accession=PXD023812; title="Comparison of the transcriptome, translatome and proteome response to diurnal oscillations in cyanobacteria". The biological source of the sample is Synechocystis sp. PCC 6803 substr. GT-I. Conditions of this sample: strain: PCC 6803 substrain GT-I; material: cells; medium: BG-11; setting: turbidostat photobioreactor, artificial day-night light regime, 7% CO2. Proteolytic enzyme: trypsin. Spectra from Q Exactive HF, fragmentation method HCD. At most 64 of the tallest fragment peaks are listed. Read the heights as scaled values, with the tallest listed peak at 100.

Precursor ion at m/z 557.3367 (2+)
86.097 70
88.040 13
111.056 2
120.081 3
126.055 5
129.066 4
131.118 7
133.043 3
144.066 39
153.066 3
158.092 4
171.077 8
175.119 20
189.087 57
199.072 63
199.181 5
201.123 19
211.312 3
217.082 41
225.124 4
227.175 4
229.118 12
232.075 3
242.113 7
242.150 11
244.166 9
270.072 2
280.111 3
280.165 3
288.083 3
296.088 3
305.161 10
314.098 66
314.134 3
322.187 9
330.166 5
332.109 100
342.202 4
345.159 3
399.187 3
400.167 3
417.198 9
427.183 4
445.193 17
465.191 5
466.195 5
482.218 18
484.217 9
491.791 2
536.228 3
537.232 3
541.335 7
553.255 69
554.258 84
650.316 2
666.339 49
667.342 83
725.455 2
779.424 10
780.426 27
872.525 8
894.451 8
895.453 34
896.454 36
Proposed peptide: IQFALPSIPK
Match probability: 0.90
Modifications: none
Chemical formula: C54H88N12O13
Protein match: peptidylprolyl isomerase (slr0208, Q55780)
Residues: 237-246
Organism: Synechocystis sp.
Observed mass: 1112.659 Da
Residues the ladder does not order: I1-Q2, A4-L5, P6-I8, P9-K10
Annotated peaks:
| m/z | ion |
|---|---|
| 86.097 | L/I immonium |
| 120.081 | F immonium |
| 225.124 | b2-NH3 |
| 242.150 | b2 |
| 244.166 | y2 |
| 491.791 | y9-H2O++ |
| 541.335 | y5 |
| 725.455 | y7 |
| 872.525 | y8 |
Likely also present: DTDLLAC[+57.0215]FR (2+, m/z 555.77): y1 175.119, b2 217.082, y2 322.187, b3 332.109, b4 445.193, y3 482.218, y4 553.255, y5 666.339, y6 779.424, y7 894.451